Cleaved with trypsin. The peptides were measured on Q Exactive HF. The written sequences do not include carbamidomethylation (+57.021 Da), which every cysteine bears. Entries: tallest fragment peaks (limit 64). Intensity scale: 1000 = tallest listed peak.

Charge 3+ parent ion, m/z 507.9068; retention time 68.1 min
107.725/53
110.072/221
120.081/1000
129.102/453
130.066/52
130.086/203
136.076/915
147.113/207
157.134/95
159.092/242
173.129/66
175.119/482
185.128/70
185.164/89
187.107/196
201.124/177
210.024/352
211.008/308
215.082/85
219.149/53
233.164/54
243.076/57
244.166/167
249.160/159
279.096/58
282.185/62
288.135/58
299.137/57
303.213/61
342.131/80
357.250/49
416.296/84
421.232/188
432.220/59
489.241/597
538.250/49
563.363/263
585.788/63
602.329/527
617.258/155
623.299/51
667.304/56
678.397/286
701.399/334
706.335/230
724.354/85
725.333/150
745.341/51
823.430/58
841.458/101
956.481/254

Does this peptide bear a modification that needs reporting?
Yes, as follows: oxidation on M1.

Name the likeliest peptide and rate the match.
M(ox)GFDVDYDFLKR (secure, 99%)

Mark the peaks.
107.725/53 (unknown)
110.072/221 (unknown)
120.081/1000 (Imm-F)
129.102/453 (unknown)
130.066/52 (unknown)
130.086/203 (unknown)
136.076/915 (Imm-Y)
147.113/207 (unknown)
157.134/95 (unknown)
159.092/242 (unknown)
173.129/66 (unknown)
175.119/482 (y1)
185.128/70 (unknown)
185.164/89 (unknown)
187.107/196 (unknown)
201.124/177 (unknown)
210.024/352 (unknown)
211.008/308 (unknown)
215.082/85 (unknown)
219.149/53 (unknown)
233.164/54 (unknown)
243.076/57 (unknown)
244.166/167 (unknown)
249.160/159 (unknown)
279.096/58 (unknown)
282.185/62 (y4^2+)
288.135/58 (b3-64)
299.137/57 (unknown)
303.213/61 (y2)
342.131/80 (unknown)
357.250/49 (unknown)
416.296/84 (y3)
421.232/188 (y6^2+)
432.220/59 (unknown)
489.241/597 (unknown)
538.250/49 (unknown)
563.363/263 (y4)
585.788/63 (y9^2+)
602.329/527 (unknown)
617.258/155 (b6-64)
623.299/51 (unknown)
667.304/56 (unknown)
678.397/286 (y5)
701.399/334 (unknown)
706.335/230 (unknown)
724.354/85 (unknown)
725.333/150 (unknown)
745.341/51 (unknown)
823.430/58 (y6-18)
841.458/101 (y6)
956.481/254 (y7)